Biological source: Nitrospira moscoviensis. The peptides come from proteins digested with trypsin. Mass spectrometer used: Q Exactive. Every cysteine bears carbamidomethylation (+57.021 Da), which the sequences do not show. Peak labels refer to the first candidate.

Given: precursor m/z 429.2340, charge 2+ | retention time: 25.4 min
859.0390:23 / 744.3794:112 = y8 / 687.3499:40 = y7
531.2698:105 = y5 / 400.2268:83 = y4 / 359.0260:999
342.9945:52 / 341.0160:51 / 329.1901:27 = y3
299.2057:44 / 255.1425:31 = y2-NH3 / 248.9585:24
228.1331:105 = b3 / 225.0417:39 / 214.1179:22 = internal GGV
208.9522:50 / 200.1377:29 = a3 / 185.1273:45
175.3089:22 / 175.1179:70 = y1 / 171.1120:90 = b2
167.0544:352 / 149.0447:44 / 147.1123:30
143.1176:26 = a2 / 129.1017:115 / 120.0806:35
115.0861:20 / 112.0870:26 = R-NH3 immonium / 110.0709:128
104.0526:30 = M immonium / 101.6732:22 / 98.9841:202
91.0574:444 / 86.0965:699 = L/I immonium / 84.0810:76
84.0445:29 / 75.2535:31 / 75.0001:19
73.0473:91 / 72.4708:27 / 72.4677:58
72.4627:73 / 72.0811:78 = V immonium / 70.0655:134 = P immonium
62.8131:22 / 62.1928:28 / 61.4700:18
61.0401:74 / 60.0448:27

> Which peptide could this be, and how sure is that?
LGGVMAGPR
Estimated confidence: 0.99
Could also be: nothing close